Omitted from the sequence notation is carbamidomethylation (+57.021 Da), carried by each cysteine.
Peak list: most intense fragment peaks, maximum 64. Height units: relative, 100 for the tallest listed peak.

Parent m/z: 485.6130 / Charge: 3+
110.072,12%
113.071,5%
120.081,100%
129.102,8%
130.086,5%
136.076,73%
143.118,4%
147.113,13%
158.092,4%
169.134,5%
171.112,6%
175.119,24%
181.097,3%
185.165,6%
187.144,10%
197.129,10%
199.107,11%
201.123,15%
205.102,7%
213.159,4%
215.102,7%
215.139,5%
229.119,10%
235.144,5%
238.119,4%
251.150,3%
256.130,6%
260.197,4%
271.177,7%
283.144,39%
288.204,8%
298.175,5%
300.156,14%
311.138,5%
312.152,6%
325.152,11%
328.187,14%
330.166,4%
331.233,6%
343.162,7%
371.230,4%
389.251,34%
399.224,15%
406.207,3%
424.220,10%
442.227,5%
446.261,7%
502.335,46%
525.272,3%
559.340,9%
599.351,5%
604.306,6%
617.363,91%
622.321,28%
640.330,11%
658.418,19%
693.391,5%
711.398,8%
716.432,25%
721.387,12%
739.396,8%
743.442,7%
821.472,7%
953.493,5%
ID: VPTPTGSVVDLTIR
Estimated confidence: confident, 99%
Precursor error: +2.1 ppm
Bond coverage: 9 of 13
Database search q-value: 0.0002
Protein match: Glyceraldehyde-3-phosphate dehydrogenase (gap, S5ZNU1)
Stretches of unproven order: V1-P2, P4-S7
Assignments:
- y1, 175.119
- y2, 288.204
- y3, 389.251
- y4, 502.335
- y5, 617.363
- y6, 716.432
- b2, 197.129
- b3, 298.175
- b7, 640.330
- b8, 739.396
- b10, 953.493
- y1-NH3, 158.092
- y2-NH3, 271.177
- y5-H2O, 599.351
- b7-H2O, 622.321
- b8-H2O, 721.387
- a2, 169.134
- internal-PTG-H2O, 238.119
- internal-PTG, 256.130
- internal-TPT, 300.156
- internal-VDL, 328.187
- internal-DLT, 330.166
- internal-PTGS, 343.162
- internal-PTGSV, 442.227
Likely also present: FYVIDAIK (2+), giving y1 147.113, y2 260.197, b2 311.138, y3 331.233, y4 446.261, y6 658.418, y7 821.472

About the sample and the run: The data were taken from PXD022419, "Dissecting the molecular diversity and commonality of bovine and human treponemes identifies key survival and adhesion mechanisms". Sample conditions: organism: Treponema pedis; material: cell pellet. Protease: trypsin. MS instrument: Q Exactive.